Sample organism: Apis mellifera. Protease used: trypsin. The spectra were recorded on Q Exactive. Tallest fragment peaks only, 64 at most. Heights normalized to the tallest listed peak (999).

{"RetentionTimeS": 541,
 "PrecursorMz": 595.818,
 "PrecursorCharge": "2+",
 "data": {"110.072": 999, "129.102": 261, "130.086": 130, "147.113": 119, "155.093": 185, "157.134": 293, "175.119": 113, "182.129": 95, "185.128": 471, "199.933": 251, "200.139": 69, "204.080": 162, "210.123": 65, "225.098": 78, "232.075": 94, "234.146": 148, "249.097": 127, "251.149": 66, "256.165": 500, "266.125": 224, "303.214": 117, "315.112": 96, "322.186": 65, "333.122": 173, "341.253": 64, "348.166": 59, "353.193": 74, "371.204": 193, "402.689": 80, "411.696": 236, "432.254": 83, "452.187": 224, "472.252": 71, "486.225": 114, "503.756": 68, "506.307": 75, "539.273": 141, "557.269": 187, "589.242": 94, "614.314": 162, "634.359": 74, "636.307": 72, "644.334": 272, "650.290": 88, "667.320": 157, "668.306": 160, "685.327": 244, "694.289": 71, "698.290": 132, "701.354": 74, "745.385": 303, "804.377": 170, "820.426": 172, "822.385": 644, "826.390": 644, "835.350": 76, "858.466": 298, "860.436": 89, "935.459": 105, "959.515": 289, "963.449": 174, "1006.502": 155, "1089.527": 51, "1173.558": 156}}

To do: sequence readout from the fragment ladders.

Charge 2+ and m/z 595.818 put the neutral mass of the precursor at 1189.621 Da.

y ions: C-terminus first, starting mass water plus a proton (19.018):
y1 147.113: +128.095 = K
y2 234.146: +87.033 = S
y3 371.204: +137.058 = H
y4 486.225: +115.021 = D
y5 557.269: +71.044 = A
y6 685.327: +128.058 = Q
y7 822.385: +137.058 = H
y8 935.459: +113.074 = L/I
y9 1006.502: +71.043 = A
Going from the last y ion to the whole peptide (MH+): 184.13 = a gap that fits A + L/I (order open)

b series | from N-terminus | start H+ (1.007):
b2 185.128: +184.121 = a gap that fits A + L/I (order open)
b3 256.165: +71.037 = A
b5 506.307: +250.142 = a gap that fits H + L/I (order open)
b6 634.359: +128.052 = Q
b? 820.426: +186.067 = a gap that fits W, or A + D, or E + G (order open)
Going from the last b ion to the whole peptide (MH+ minus water): 352.19 = a gap that this step does not resolve

Combined: (184.121 Da)ALHQADHSK. These steps give only the mass of each gap. Read L as L or I.

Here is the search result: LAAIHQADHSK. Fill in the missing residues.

- LA: calculated 184.121, observed 184.121
The peptide's calculated mass is 1189.620 Da.

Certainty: high, 99%
Marked peaks: y1 = 147.113; y2 = 234.146; y3 = 371.204; y4 = 486.225; y5 = 557.269; y6 = 685.327; y7 = 822.385; y7(2+) = 411.696; y8 = 935.459; y9 = 1006.502; y9(2+) = 503.756; y10(2+) = 539.273; b2 = 185.128; b3 = 256.165; b5 = 506.307; b6 = 634.359; b8 = 820.426; y1-H2O = 129.102; y1-NH3 = 130.086; y3-H2O = 353.193; y6-H2O = 667.320; y6-NH3 = 668.306; y7-H2O = 804.377; y7-H2O(2+) = 402.689; a2 = 157.134; internal HS = 225.098; internal IH = 251.149; internal HQ = 266.125; internal AIH = 322.186; internal HQAD = 452.187; immonium H = 110.072